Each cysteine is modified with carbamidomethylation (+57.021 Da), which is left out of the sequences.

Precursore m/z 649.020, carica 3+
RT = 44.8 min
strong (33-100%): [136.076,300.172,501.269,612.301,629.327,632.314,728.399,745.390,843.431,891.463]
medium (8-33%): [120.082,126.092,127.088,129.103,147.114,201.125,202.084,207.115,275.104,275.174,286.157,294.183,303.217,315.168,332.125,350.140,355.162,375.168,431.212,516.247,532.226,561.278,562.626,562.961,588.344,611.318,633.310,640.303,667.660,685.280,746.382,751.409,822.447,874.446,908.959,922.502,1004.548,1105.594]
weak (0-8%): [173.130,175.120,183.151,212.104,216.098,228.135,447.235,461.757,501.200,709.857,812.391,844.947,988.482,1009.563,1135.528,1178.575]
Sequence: (carb)-ISNSGKPLTIYVQPEQK (prob. 90%); or ISNSGK(carb)PLTIYVQPEQK (prob. 5%)
PTMs: carbamylation on the N-terminus; Elemental formula: C86H141N23O28; Explained intensity: 38%; Cleavages seen: 8 of 16; Protein match: Glutamyl aminopeptidase (ENPEP, Q07075); Precursor neutral mass: 1944.038 Da; Residues the ladder does not order: I1-L8, P14-E15
Assigned peaks (top candidate): 501.269 (y4), 891.463 (y7), 136.076 (immonium Y), 728.399 (y6), 629.327 (y5), 612.301 (y5-NH3), 611.318 (y5-H2O), 822.447 (b8-H2O), 129.103 (a1), 315.168 (y5++), 355.162 (int(QPE)), 1105.594 (y9), 1004.548 (y8), 588.344 (int(PLTIY)), 275.174 (y2), 147.114 (y1)

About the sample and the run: Source species: Homo sapiens. Proteolysis: trypsin. Fragmented by HCD.